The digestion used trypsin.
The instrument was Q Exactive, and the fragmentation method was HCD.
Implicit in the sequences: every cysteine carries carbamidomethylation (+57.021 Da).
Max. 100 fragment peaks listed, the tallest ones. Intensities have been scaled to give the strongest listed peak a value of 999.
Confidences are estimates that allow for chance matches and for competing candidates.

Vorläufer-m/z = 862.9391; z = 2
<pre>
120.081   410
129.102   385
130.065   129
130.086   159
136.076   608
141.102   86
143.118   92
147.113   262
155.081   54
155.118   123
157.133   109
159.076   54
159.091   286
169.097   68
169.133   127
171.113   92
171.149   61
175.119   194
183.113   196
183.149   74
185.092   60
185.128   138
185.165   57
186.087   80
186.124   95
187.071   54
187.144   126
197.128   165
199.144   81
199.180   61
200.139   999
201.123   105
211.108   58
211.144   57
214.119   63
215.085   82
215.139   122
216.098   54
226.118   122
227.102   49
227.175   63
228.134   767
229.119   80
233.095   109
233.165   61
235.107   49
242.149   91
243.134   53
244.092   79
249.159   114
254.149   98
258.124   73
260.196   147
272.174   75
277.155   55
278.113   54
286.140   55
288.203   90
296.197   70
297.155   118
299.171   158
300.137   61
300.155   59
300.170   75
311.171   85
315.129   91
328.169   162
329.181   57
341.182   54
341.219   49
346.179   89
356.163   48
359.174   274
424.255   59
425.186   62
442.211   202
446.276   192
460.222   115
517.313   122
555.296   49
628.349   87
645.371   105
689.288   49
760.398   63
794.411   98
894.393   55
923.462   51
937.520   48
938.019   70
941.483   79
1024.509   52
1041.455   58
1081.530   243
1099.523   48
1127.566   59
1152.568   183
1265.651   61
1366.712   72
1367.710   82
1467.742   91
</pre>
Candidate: NLMTLAGTYDQAWLK
ID confidence: 0.99
Modifications: none
Formula: C78H121N19O23S
Error: +1.9 ppm
Intensity explained: 59%
Bonds covered: 13 of 14
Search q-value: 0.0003
Precursor neutral mass: 1723.864 Da
Residues whose order the peaks leave open: N1-L2
Peak labels: {"200.139": "a2+", "228.134": "b2+", "136.076": "immonium Y", "129.102": "y1-H2O+", "159.091": "immonium W", "359.174": "b3+", "147.113": "y1+", "1081.530": "y9+", "442.211": "b4-H2O+", "446.276": "y3+", "1152.568": "y10+", "197.128": "internal-TL-H2O", "328.169": "internal-LMT-H2O", "130.086": "y1-NH3+", "260.196": "y2+", "185.128": "internal-LA", "187.144": "internal-TL-CO", "517.313": "y4+", "215.139": "internal-TL", "460.222": "b4+", "157.133": "internal-LA-CO", "233.095": "internal-MT", "645.371": "y5+", "315.129": "internal-DQA", "242.149": "internal-LAG", "346.179": "internal-LMT", "628.349": "y5-NH3+", "215.085": "internal-MT-H2O", "244.092": "internal-DQ", "272.174": "internal-WL-CO", "300.170": "internal-WL", "258.124": "internal-AW", "760.398": "y6+", "1265.651": "y11+", "211.108": "b2-NH3+", "216.098": "internal-DQ-CO", "159.076": "internal-GT", "1024.509": "y8+", "923.462": "y7+", "555.296": "b5-H2O+"}